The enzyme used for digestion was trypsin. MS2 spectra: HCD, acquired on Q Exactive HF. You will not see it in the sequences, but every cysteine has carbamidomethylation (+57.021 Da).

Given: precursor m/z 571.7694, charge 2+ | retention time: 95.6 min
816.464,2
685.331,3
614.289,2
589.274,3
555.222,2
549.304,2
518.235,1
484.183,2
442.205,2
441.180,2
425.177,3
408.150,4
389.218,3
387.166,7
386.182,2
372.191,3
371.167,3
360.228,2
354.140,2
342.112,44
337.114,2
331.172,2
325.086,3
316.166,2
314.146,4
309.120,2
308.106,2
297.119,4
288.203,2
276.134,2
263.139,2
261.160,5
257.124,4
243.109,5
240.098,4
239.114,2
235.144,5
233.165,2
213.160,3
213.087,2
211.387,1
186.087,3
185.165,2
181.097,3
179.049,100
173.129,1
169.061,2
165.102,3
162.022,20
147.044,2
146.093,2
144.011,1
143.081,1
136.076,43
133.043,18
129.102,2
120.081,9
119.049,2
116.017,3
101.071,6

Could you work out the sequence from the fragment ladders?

The precursor ion (m/z 571.7694, charge 2+) has a neutral mass of 1141.524 Da.

y ladder, starting at 19.018 for water plus a proton, read from the C-terminus:
y1 179.049: +160.031 = C(+57.02)
y2 342.112: +163.063 = Y
y3 441.180: +99.068 = V
Mass difference, last y ion to MH+: 701.35 = an unresolved gap

b ions: N-terminus first, starting mass one proton (1.007):
b2 186.087: +185.080 = maybe A + N, or G + Q; order not shown
b3 314.146: +128.059 = Q
b4 442.205: +128.059 = Q
b5 589.274: +147.069 = F

From b 589.274, y 441.180 and the neutral mass: 113.08 = L/I

Combined: <gap 185.080>QQFLVYC. These steps give only the mass of each gap. I and L are not distinguished.

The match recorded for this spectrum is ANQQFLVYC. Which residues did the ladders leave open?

AN accounts for the 185.080 gap (calc. 185.080).
Its calculated mass is 1141.523 Da, and the precursor gives 1141.524.

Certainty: confident, 99%
Fragment assignments:
m/z 179.049: y1+
m/z 342.112: y2+
m/z 136.076: imm(Y)
m/z 133.043: imm(C(cam))
m/z 120.081: imm(F)
m/z 101.071: imm(Q)
m/z 261.160: internal-FL
m/z 235.144: internal-VY-CO
m/z 243.109: internal-NQ
m/z 314.146: b3+
m/z 257.124: internal-QQ
m/z 297.119: b3-NH3+
m/z 589.274: b5+
m/z 425.177: b4-NH3+
m/z 371.167: internal-NQQ
m/z 186.087: b2+
m/z 389.218: internal-QFL
m/z 213.160: internal-LV
m/z 685.331: b6-NH3+
m/z 442.205: b4+
m/z 276.134: internal-QF
m/z 360.228: internal-FLV
m/z 185.165: internal-LV-CO
m/z 169.061: b2-NH3+
m/z 233.165: internal-FL-CO
m/z 263.139: internal-VY
m/z 441.180: y3+
m/z 518.235: internal-NQQF